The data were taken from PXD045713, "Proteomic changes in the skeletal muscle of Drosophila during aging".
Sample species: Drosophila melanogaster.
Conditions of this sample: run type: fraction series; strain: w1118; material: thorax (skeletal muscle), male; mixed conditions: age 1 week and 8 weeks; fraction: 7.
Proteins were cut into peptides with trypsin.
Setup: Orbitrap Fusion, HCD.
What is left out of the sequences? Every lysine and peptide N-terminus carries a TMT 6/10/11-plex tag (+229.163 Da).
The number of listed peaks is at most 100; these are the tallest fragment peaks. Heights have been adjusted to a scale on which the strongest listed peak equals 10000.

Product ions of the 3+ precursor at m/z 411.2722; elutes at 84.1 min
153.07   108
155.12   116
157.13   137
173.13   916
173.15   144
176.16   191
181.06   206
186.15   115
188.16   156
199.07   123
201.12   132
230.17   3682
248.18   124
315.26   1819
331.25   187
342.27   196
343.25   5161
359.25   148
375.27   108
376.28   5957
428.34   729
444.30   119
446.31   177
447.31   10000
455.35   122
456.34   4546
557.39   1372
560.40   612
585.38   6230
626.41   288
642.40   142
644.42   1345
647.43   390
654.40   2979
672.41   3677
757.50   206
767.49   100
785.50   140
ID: LLESLAK, probability 0.99
Calculated monoisotopic mass: 1230.7953 Da; Precursor error: -0.4 ppm; Backbone bonds with an ion: 6 of 6; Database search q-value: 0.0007; From protein: Muscle-specific protein 300 kDa (Msp300, M9MRD1); Residues: 6528-6534; Organism: Drosophila melanogaster; Observed mass: 1230.795 Da
Fragment matches: 173.13 is SL-CO internal, 201.12 is SL internal, 230.17 is intact tag, 315.26 is a1, 343.25 is b1, 359.25 is y1-NH3, 376.28 is y1, 428.34 is a2, 447.31 is y2, 456.34 is b2, 557.39 is a3, 560.40 is y3, 585.38 is b3, 644.42 is a4, 647.43 is y4, 654.40 is b4-H2O, 672.41 is b4, 757.50 is a5, 767.49 is b5-H2O, 785.50 is b5